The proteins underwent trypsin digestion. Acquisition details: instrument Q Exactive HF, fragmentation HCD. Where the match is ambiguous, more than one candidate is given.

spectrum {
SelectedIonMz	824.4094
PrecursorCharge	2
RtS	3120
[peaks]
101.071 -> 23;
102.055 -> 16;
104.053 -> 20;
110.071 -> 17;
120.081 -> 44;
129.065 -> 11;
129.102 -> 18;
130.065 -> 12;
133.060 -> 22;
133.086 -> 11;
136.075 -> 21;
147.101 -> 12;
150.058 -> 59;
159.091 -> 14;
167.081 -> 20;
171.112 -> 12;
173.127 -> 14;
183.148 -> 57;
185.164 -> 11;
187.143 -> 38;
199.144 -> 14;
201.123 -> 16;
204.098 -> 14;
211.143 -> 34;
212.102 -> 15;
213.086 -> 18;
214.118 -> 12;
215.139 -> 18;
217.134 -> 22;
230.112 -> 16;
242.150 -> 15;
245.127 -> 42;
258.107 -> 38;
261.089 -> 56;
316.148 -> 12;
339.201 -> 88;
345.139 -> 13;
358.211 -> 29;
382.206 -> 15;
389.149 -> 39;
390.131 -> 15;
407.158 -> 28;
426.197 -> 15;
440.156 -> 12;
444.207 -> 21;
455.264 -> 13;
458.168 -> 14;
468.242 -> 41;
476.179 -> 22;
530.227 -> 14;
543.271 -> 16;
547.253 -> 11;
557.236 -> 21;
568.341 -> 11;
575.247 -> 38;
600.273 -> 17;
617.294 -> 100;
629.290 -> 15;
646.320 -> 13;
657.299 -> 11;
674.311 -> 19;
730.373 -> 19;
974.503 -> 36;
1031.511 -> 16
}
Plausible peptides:
* MGATDVVPFLPIQEM	near certain
Mods: none; Mass error: -0.3 ppm; Explained intensity: 56%; Bonds covered: 7 of 14; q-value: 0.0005; Cleavage: one end was not made by the enzyme; Residues the ladder does not order: M1-D5, P8-F9, P11-I12, Q13-E14
Peak annotations:
150.058 y1
407.158 y3
617.294 y5
730.373 y6
974.503 y8
476.179 b5
575.247 b6
674.311 b7
1031.511 b10
261.089 y2-H2O
389.149 y3-H2O
390.131 y3-NH3
600.273 y5-NH3
458.168 b5-H2O
557.236 b6-H2O
547.253 a6
646.320 a7
212.102 int. GAT-H2O
230.112 int. GAT
316.148 int. TDV
339.201 int. PIQ
345.139 int. GATD
358.211 int. PFL
455.264 int. PFLP
468.242 int. PIQE
101.071 Q immonium
102.055 E immonium
104.053 M immonium
120.081 F immonium